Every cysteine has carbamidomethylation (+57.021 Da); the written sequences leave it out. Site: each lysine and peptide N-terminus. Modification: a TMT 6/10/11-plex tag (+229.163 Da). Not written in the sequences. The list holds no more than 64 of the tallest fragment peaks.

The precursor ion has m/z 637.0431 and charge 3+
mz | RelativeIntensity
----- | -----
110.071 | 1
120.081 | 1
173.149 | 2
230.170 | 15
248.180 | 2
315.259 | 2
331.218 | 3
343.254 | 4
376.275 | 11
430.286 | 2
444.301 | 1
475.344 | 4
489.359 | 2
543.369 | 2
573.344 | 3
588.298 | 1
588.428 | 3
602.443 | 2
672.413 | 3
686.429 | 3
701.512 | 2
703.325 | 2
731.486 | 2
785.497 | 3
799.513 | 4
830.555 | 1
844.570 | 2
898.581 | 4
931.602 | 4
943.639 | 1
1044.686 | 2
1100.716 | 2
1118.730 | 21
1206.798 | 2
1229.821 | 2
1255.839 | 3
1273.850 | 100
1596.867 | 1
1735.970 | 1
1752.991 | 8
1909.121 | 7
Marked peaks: 376.275: y1, 475.344: y2, 1206.798: y6, 588.298: b3, 703.325: b4, 1909.121: precursor, 120.081: immonium F, 230.170: tag ion
Match: GWDDLFNKVK [0.90]
PTMs: only the fixed ones
Formula: C81[13C]12H144N17[15N]3O22
Share of listed intensity explained: 18%
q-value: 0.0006
Source protein: Cytoplasmic dynein 1 heavy chain 1 (DYNC1H1, Q14204)
Residues: 1489-1498
Protein's organism: Homo sapiens
Neutral mass: 1908.107 Da

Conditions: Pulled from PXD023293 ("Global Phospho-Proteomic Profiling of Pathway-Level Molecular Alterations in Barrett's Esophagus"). Sample from Homo sapiens. Experimental condition: material: esophageal biopsy; multiplexed: Barrett's esophagus, paired adjacent normal and non-Barrett's control biopsies. Digestion of the proteins employed trypsin. MS instrument: Q Exactive HF-X. Charge deconvolution was applied to those fragments whose charge was readable.